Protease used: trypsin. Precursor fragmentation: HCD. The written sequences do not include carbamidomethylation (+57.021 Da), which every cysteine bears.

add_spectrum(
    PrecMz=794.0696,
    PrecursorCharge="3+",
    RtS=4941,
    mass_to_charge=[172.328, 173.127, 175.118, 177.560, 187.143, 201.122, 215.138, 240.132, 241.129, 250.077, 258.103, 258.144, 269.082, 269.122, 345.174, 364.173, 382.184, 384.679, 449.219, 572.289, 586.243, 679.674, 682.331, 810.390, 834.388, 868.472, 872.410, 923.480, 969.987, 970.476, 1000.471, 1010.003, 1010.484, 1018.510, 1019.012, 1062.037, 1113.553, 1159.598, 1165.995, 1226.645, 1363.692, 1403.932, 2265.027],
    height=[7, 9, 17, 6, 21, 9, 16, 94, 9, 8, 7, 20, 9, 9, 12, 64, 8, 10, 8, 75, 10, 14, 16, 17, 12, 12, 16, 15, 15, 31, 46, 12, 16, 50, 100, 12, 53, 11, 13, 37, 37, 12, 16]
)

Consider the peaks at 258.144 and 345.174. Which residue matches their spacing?
Taking the difference yields 87.030, in agreement with serine (S), residue mass 87.032.

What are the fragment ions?
* 175.118 = y1 +R
* 572.289 = y4 +PHY
* 872.410 = y6 +NW
* 1000.471 = y7 +Q
* 1113.553 = y8 +I
* 1226.645 = y9 +L
* 1363.692 = y10 +H
* 969.987 = y15++
* 1018.510 = y16++ +P
* 1062.037 = y17++ +S
* 258.144 = b2 +(+43.01)-TL
* 345.174 = b3 +S
* 1010.003 = y16-NH3++
* 240.132 = b2-H2O
* 173.127 = int(LS-CO)
* 201.122 = int(LS)
* 269.122 = int(PGN)
* 1019.012 = y16++ M+1

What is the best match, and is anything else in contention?
- (+43.01)-TLSPGNQLYHLIQNWPHYR	0.99

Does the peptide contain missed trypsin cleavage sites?
None.

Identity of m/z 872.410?
The annotation at m/z 872.410 is y6, which stands for the last 6 residues (NWPHYR), charge 1+.

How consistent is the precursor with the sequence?
The error is -0.1 ppm relative to the theoretical m/z of 794.0697.